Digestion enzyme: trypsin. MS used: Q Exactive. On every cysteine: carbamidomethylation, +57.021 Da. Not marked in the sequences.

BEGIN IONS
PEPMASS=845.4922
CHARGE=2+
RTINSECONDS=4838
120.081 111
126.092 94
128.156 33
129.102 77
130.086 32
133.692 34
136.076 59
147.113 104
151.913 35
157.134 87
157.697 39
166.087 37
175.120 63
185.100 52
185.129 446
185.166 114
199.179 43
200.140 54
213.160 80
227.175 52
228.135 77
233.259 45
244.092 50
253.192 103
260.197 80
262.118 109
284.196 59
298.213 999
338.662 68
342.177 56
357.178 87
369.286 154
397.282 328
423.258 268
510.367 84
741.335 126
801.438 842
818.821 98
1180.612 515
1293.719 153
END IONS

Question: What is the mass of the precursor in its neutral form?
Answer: The expression (m/z − 1.00728) × 2 evaluates to 1688.970 Da.

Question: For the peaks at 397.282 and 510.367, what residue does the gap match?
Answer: The peaks are 113.085 apart, matching leucine or isoleucine (L/I) with residue mass 113.084.

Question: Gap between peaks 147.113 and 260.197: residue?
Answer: They sit 113.084 apart, and that matches leucine or isoleucine (L/I) (residue mass 113.084).

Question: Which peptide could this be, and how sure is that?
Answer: ALIVLSSNIENIYIK
Confidence: 0.99

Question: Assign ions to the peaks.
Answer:
y1-H2O: 129.102
y1-NH3: 130.086
Imm-Y: 136.076
y1: 147.113
a2: 157.134
b2: 185.129
int(IV-CO): 185.166
int(LI-CO): 199.179
int(NI-CO): 200.140
int(IV): 213.160
int(LI): 227.175
int(NI): 228.135
int(EN): 244.092
y2: 260.197
b3: 298.213
int(NIE): 357.178
a4: 369.286
b4: 397.282
y3: 423.258
b5: 510.367
y10: 1180.612
y11: 1293.719

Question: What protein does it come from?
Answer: GTP-binding protein, putative (PF3D7_1462300, Q8IKL1), residues 1087 to 1101.